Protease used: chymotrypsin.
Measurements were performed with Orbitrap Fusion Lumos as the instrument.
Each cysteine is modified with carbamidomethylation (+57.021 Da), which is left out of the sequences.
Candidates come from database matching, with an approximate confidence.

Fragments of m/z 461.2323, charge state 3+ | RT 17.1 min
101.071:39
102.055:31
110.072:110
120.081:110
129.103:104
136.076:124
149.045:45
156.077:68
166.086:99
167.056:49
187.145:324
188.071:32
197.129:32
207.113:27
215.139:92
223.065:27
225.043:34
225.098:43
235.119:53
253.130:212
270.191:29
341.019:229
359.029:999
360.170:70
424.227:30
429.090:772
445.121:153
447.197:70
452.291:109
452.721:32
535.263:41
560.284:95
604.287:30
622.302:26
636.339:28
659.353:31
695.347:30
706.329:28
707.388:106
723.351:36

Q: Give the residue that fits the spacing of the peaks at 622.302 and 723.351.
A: The distance between the peaks is 101.049, which fits the residue mass of threonine (T), 101.048.

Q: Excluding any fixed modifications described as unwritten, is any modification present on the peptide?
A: No reportable modification.

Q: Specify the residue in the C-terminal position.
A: Phenylalanine, i.e. F.

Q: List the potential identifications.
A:
* SRYQSTVISHGF [99%]

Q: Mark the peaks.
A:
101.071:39 Imm-Q
102.055:31 ?
110.072:110 Imm-H
120.081:110 Imm-F
129.103:104 ?
136.076:124 Imm-Y
149.045:45 ?
156.077:68 ?
166.086:99 y1
167.056:49 ?
187.145:324 ?
188.071:32 ?
197.129:32 ?
207.113:27 ?
215.139:92 ?
223.065:27 ?
225.043:34 ?
225.098:43 ?
235.119:53 ?
253.130:212 ?
270.191:29 ?
341.019:229 ?
359.029:999 ?
360.170:70 y3
424.227:30 y8^2
429.090:772 ?
445.121:153 ?
447.197:70 y4
452.291:109 ?
452.721:32 ?
535.263:41 b4
560.284:95 y5
604.287:30 b5-H2O
622.302:26 b5
636.339:28 ?
659.353:31 y6
695.347:30 a6
706.329:28 b6-NH3
707.388:106 ?
723.351:36 b6

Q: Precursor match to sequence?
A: Since the calculated m/z is 461.2335, the error works out to -2.6 ppm.

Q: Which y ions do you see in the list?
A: y1, y3, y4, y5, y6 and y8.

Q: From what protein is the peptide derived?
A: Sperm-associated microtubule inner protein 10 (SPMIP10, Q6ZNM6), residues 118 to 129.